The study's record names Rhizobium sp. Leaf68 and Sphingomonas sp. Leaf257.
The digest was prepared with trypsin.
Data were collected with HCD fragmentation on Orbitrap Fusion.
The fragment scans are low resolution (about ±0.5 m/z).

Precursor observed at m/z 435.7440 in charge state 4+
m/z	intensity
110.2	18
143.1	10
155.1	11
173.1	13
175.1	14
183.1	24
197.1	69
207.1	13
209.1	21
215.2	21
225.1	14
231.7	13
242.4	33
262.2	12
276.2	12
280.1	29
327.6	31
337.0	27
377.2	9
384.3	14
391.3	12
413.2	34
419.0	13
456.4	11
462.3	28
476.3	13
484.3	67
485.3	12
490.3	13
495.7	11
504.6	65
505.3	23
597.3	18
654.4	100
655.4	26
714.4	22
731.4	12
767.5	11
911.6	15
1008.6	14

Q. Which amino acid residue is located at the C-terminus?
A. R (arginine).

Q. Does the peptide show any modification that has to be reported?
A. No, none to report.

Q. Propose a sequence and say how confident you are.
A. ELAAHPLPGSIGIAHTR
Chance of being right: 99%
Other possibilities: -

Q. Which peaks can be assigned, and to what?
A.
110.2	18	immonium H
143.1	10	?
155.1	11	?
173.1	13	?
175.1	14	y1
183.1	24	?
197.1	69	?
207.1	13	y3++
209.1	21	?
215.2	21	a2
225.1	14	b2-H2O
231.7	13	?
242.4	33	?
262.2	12	?
276.2	12	y2
280.1	29	?
327.6	31	y6++
337.0	27	y10+++
377.2	9	?
384.3	14	y7++
391.3	12	?
413.2	34	y3
419.0	13	y8-H2O++
456.4	11	y9++
462.3	28	?
476.3	13	y14+++
484.3	67	y4
485.3	12	y4 iso1
490.3	13	?
495.7	11	?
504.6	65	y10++
505.3	23	?
597.3	18	y5
654.4	100	y6
655.4	26	y6 iso1
714.4	22	?
731.4	12	?
767.5	11	y7
911.6	15	y9
1008.6	14	y10

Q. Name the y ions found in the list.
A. y1, y2, y3, y4, y5, y6, y7, y9, y10 and y14.

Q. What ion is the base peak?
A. m/z 654.4 is assigned as y6, that is, the last 6 residues (GIAHTR), charge 1+.

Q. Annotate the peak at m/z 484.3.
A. That's y4 at m/z 484.3, in other words the last 4 residues (AHTR), charge 1+.

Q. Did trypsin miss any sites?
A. No.